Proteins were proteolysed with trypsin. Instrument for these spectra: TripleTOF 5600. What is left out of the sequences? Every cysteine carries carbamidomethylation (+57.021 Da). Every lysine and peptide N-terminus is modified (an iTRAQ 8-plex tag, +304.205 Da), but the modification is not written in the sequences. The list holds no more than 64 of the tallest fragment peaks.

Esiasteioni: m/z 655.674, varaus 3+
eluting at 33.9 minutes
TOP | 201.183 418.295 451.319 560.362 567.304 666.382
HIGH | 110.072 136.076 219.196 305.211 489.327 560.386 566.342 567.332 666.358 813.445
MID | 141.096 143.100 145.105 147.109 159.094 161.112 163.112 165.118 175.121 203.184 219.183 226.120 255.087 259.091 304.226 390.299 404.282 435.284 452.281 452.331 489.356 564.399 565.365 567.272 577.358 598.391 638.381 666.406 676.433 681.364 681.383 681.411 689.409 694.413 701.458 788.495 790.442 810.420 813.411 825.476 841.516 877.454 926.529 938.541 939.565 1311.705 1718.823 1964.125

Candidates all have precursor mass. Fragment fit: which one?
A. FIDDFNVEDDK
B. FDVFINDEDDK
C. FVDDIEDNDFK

Result: B, FDVFINDEDDK.

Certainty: 0.99
Peaks accounted for:
451.32,y1
566.34,y2
681.36,y3
810.42,y4
452.28,b1
567.30,b2
666.38,b3
813.45,b4
926.53,b5
638.38,a3
305.21,cleaved tag